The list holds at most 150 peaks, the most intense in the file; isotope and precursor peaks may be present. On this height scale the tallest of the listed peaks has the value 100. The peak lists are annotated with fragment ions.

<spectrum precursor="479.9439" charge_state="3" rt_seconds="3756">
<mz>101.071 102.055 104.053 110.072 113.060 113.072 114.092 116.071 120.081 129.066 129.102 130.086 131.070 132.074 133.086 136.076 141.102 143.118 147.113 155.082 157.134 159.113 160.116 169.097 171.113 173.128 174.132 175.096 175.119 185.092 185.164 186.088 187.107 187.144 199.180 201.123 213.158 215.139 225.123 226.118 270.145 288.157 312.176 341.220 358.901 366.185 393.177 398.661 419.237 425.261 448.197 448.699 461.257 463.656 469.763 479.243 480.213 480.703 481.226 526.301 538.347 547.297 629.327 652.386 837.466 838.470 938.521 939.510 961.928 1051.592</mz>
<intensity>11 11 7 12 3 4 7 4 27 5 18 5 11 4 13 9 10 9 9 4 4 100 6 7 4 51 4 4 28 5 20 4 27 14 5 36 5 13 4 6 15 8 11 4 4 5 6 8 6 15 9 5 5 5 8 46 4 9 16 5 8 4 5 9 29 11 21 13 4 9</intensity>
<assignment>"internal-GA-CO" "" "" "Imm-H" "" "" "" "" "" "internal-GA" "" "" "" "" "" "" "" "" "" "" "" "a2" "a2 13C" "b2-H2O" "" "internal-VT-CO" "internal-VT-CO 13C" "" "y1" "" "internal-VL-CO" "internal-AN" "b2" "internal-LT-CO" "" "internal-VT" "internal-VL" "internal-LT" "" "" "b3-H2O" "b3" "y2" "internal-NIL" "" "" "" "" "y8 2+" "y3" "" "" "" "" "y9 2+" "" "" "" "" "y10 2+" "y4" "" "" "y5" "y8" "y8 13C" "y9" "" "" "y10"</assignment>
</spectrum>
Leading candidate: SVTVLTGGANILHR (confident, 99%)
Theoretical neutral mass: 1436.8100 Da | Precursor error: -0.1 ppm | Bonds covered: 10 of 13 | Residues the ladder does not order: S1-V2, G7-A9

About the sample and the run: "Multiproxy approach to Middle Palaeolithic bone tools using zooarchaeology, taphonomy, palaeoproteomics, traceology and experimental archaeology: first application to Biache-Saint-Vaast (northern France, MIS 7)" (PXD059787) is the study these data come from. Enzyme used for proteolysis: trypsin. MS2 fragmentation method: HCD.